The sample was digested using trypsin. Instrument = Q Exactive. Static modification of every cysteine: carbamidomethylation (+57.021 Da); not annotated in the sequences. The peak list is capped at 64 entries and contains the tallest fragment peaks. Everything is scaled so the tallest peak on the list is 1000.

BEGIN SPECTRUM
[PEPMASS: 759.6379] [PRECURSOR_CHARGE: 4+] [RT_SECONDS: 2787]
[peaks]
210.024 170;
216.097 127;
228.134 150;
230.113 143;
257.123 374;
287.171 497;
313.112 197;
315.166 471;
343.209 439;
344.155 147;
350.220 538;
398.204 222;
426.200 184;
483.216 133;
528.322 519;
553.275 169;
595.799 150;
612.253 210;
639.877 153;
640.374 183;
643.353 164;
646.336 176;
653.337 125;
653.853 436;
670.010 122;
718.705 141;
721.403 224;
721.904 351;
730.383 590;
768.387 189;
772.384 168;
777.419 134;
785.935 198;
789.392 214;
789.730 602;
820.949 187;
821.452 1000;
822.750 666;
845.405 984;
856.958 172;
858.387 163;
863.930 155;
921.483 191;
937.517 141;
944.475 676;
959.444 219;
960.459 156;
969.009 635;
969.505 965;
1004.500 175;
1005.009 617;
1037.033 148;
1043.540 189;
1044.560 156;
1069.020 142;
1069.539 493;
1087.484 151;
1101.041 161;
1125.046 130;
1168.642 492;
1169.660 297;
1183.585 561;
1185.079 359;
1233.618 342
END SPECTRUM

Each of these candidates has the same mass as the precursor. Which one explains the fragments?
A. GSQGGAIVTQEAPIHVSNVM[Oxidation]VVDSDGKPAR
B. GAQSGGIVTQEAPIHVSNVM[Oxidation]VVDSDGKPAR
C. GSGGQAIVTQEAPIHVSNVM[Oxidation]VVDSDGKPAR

Best fit: B

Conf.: 99%
Interpreted peaks:
internal-GGI: 228.134
b3: 257.123
internal-SGGI: 315.166
y3: 343.209
b4: 344.155
internal-DGKP: 398.204
internal-QEAP: 426.200
y5: 528.322
b7-H2O: 553.275
y11^2: 595.799
y6: 643.353
y18^3: 646.336
y19^3: 670.010
y7: 730.383
y22^3: 789.392
y8: 845.405
y16^2: 863.930
y9: 944.475
y18^2: 969.009
y18^2+i: 969.505
y19^2: 1004.500
y20-CH4SO^2: 1037.033
y10: 1043.540
y20^2: 1069.020
y22^2: 1183.585